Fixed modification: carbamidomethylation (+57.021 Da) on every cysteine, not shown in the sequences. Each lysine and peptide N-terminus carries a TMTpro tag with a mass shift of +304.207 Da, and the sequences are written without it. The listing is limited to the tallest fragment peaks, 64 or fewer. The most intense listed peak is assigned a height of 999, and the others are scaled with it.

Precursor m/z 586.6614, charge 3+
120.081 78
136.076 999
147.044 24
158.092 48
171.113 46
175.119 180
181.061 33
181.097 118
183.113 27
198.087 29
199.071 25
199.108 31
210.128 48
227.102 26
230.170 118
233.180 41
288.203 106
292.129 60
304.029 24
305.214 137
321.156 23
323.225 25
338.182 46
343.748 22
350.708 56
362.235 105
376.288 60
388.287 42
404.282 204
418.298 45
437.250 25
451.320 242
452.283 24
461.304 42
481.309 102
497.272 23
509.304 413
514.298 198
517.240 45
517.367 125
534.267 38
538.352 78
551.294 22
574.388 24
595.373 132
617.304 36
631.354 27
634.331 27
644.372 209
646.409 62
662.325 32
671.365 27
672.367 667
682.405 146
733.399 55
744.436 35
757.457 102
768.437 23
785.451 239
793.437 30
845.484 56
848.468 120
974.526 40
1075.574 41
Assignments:
y1 +K: 451.320
y2 +S: 538.352
y3 +G: 595.373
y4 +S: 682.405
b1 +G: 362.235
b2 +F: 509.304
b3 +Y: 672.367
b4 +I: 785.451
y5-NH3: 793.437
a2: 481.309
a3: 644.372
a4: 757.457
internal YQ: 292.129
imm(F): 120.081
imm(Y): 136.076
intact tag: 305.214
ID: GFYIYQSGSK (almost certain)
PTMs: only the fixed ones | Molecular formula: C70[13C]14H126N14[15N]4O22 | Protein's organism: Rattus norvegicus | Measured neutral mass: 1756.962 Da

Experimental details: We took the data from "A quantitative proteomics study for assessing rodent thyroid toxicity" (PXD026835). The sample comes from Rattus norvegicus. Cleavage enzyme: trypsin. Acquisition details: instrument Q Exactive HF, fragmentation HCD.